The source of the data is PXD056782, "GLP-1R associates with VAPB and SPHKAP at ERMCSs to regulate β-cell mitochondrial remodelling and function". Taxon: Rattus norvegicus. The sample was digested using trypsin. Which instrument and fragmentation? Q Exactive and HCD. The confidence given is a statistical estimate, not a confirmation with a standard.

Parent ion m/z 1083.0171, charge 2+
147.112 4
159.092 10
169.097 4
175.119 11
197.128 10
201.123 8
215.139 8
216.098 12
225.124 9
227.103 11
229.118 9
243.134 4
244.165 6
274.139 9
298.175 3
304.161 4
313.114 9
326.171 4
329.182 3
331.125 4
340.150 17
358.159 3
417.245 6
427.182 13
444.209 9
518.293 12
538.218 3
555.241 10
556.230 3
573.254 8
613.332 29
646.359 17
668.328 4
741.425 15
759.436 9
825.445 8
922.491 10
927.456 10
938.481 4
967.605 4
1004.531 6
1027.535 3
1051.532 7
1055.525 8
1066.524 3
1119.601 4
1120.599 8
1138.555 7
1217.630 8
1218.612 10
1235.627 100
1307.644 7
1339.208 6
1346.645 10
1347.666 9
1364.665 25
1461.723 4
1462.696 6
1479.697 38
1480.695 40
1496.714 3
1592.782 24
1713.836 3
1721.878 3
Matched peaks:
m/z 175.119: y(1)
m/z 304.161: y(2)
m/z 417.245: y(3)
m/z 518.293: y(4)
m/z 646.359: y(5)
m/z 759.436: y(6)
m/z 922.491: y(7)
m/z 1051.532: y(8)
m/z 1235.627: y(10)
m/z 1364.665: y(11)
m/z 1479.697: y(12)
m/z 1592.782: y(13)
m/z 243.134: b(2)
m/z 358.159: b(3)
m/z 573.254: b(5)
m/z 741.425: y(6)-H2O
m/z 1217.630: y(10)-H2O
m/z 1218.612: y(10)-NH3
m/z 1346.645: y(11)-H2O
m/z 225.124: b(2)-H2O
m/z 340.150: b(3)-H2O
m/z 427.182: b(4)-H2O
m/z 555.241: b(5)-H2O
m/z 556.230: b(5)-NH3
m/z 668.328: b(6)-H2O
m/z 215.139: a(2)
m/z 201.123: LD-CO internal
m/z 216.098: SQ internal
m/z 227.103: EP internal
m/z 229.118: LD internal
m/z 313.114: DSQ-H2O internal
m/z 329.182: SQL internal
m/z 331.125: DSQ internal
m/z 444.209: LDSQ internal
m/z 1480.695: y(12)+i
Plausible peptides: {"ELDSQLDEPSEYIQTLER": "99%"}
Elemental formula: C92H145N23O37 | Calculated mass: 2164.0172 Da | Error: +1.1 ppm | Bond coverage: 14 of 17 | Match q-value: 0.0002 | Source protein: Nuclear pore complex protein Nup98-Nup96 (Nup98, P49793) | Residues: 1284-1301 | Observed mass: 2164.020 Da | Residues the ladder does not order: E1-L2, S4-Q5, P9-S10